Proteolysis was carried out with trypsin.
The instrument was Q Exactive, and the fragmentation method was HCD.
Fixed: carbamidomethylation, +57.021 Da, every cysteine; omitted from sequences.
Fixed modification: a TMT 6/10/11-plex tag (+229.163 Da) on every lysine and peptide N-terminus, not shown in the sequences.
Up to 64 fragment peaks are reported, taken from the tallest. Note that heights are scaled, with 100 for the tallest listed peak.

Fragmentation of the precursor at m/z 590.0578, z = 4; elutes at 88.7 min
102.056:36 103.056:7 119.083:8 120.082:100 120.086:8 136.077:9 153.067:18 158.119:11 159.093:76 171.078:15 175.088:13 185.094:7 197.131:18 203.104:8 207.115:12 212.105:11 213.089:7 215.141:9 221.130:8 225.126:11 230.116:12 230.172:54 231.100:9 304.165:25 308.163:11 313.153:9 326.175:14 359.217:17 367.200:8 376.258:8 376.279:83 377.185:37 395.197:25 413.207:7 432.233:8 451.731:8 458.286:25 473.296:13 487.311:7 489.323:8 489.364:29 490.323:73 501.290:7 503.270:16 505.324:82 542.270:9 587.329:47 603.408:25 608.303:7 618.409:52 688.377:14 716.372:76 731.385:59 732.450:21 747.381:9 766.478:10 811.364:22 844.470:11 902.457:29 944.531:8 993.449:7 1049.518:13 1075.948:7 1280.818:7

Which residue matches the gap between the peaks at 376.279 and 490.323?
The match is asparagine (N): gap 114.044, residue mass 114.043.

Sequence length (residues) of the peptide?
It contains 15 residues.

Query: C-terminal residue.
Lysine, i.e. K.

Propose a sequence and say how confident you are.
{"EVEEWYTTQTEELNK": "high"}

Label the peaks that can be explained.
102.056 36 immonium E
103.056 7 unknown
119.083 8 unknown
120.082 100 unknown
120.086 8 unknown
136.077 9 immonium Y
153.067 18 unknown
158.119 11 unknown
159.093 76 immonium W
171.078 15 unknown
175.088 13 unknown
185.094 7 unknown
197.131 18 unknown
203.104 8 unknown
207.115 12 unknown
212.105 11 unknown
213.089 7 unknown
215.141 9 unknown
221.130 8 unknown
225.126 11 unknown
230.116 12 unknown
230.172 54 whole tag
231.100 9 unknown
304.165 25 unknown
308.163 11 unknown
313.153 9 unknown
326.175 14 unknown
359.217 17 b(1)+
367.200 8 unknown
376.258 8 unknown
376.279 83 y(1)+
377.185 37 unknown
395.197 25 unknown
413.207 7 unknown
432.233 8 unknown
451.731 8 unknown
458.286 25 b(2)+
473.296 13 y(2)-NH3+
487.311 7 unknown
489.323 8 unknown
489.364 29 unknown
490.323 73 y(2)+
501.290 7 unknown
503.270 16 unknown
505.324 82 unknown
542.270 9 unknown
587.329 47 b(3)+
603.408 25 y(3)+
608.303 7 unknown
618.409 52 unknown
688.377 14 a(4)+
716.372 76 b(4)+
731.385 59 unknown
732.450 21 y(4)+
747.381 9 unknown
766.478 10 unknown
811.364 22 unknown
844.470 11 y(5)-NH3+
902.457 29 b(5)+
944.531 8 y(6)-H2O+
993.449 7 unknown
1049.518 13 unknown
1075.948 7 unknown
1280.818 7 unknown